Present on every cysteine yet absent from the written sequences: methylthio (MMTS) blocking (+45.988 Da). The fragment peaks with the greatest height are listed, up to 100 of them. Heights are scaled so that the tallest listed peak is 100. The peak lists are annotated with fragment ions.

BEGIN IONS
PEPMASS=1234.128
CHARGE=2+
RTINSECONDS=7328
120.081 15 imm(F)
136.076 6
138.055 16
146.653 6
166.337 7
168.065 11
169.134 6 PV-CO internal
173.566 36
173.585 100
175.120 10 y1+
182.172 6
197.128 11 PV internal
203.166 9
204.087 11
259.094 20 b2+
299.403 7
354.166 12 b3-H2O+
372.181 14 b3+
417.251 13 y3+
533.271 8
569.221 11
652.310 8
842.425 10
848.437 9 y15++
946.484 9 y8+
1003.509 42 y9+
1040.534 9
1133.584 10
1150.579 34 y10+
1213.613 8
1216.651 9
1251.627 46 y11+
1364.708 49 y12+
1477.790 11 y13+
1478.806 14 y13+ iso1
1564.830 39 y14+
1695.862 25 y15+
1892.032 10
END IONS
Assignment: EEIFGPVMSILTFGTEAEVLER [99%]
Modifications: none
Calculated mass: 2466.2352 Da
Intensity explained: 56%
Backbone bonds with an ion: 12 of 21
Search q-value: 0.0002
Precursor neutral mass: 2466.241 Da

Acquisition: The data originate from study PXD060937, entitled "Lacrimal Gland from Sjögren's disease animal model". Organism: Mus musculus. The sample: material: lacrimal gland; strain: BALB/c; health: healthy control; time: 38 weeks of age; extract: urea lysate, S-Trap tryptic digest. The proteins were cleaved with trypsin. Spectra were recorded on Orbitrap Fusion ETD using HCD fragmentation.